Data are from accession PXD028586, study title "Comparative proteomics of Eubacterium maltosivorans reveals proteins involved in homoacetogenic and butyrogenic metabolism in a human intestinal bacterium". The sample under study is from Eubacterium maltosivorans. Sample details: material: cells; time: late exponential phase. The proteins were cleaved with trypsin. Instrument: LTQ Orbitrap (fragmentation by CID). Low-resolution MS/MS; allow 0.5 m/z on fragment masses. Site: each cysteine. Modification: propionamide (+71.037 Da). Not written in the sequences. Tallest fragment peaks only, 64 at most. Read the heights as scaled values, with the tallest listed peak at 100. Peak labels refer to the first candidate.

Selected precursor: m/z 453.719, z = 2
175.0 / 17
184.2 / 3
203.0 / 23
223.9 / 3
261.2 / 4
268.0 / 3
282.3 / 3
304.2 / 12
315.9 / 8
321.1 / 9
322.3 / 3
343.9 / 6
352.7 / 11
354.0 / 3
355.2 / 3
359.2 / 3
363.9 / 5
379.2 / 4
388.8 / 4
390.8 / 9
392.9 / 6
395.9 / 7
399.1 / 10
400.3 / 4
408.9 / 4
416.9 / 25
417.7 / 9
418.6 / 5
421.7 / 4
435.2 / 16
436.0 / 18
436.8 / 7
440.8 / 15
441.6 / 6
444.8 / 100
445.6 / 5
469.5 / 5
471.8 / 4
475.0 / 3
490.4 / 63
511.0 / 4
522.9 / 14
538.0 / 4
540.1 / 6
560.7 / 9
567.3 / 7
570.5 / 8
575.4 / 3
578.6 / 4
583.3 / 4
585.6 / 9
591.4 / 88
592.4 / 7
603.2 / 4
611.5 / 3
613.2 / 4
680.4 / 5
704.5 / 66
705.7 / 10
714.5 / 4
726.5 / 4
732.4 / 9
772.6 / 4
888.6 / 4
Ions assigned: 175.0 y1 or a2, 203.0 b2, 304.2 y2, 352.7 y5^2, 399.1 b4-H2O, 444.8 prec-H2O^2, 490.4 y3, 591.4 y4, 592.4 y4 13C, 603.2 b5, 704.5 y5, 714.5 b6-H2O, 732.4 b6
Top candidate: SDLTWER
Confidence: firm, 99%
Modified residues: none
Molecular formula: C39H59N11O14
Monoisotopic mass: 905.4243 Da
Matched intensity: 56%
Protein match: 4-hydroxy-3-methylbut-2-enyl diphosphate reductase (ispH, A0A2A5TA71)
Stretches of unproven order: S1-D2